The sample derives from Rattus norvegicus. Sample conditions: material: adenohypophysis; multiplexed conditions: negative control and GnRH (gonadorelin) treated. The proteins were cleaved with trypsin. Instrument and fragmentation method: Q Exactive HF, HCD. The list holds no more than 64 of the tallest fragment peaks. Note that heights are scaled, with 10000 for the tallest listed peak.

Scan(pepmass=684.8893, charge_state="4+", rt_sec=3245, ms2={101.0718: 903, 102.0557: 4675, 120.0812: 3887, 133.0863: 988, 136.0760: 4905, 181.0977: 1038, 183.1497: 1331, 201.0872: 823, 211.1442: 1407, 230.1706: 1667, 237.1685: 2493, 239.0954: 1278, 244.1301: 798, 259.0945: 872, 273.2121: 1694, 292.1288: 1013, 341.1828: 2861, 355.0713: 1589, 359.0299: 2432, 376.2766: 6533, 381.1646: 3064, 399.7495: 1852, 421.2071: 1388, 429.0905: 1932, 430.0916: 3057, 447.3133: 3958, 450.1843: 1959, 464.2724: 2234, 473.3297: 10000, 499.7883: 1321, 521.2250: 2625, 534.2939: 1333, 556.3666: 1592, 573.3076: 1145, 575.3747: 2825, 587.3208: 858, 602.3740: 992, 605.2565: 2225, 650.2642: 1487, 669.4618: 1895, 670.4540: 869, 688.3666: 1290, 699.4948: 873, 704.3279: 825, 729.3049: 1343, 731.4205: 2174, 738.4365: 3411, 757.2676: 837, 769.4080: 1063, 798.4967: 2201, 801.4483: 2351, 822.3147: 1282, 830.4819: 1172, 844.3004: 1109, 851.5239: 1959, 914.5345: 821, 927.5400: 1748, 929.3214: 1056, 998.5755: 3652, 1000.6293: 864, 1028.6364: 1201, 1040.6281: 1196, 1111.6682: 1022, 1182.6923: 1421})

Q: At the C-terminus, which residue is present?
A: The residue is lysine (K).

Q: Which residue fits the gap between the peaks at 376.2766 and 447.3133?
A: The residue mass of alanine (A) is 71.0371, which matches the gap of 71.0367.

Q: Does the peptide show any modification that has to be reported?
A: Modified: yes (a TMT 6/10/11-plex tag on the N-terminus and a TMT 6/10/11-plex tag on K20).

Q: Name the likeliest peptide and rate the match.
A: [TMT6plex]-LVNLEEALAPTYQDVLYQAK[TMT6plex] (99%)

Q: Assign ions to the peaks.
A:
376.2766	y1
136.0760	Y immonium
102.0557	E immonium
447.3133	y2
998.5755	b7
738.4365	y4
575.3747	y3
605.2565	int. PTYQD
798.4967	b5
851.5239	y5
669.4618	b4
927.5400	b6
230.1706	intact tag
556.3666	b3
1182.6923	b9
769.4080	y11-NH3++
1111.6682	b8
101.0718	Q immonium
704.3279	int. PTYQDV

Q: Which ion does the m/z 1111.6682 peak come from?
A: m/z 1111.6682 corresponds to b8, i.e. the first 8 residues (LVNLEEAL), charge 1+.

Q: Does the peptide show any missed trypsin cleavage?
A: Zero.

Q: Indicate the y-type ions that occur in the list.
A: y1, y2, y3, y4 and y5.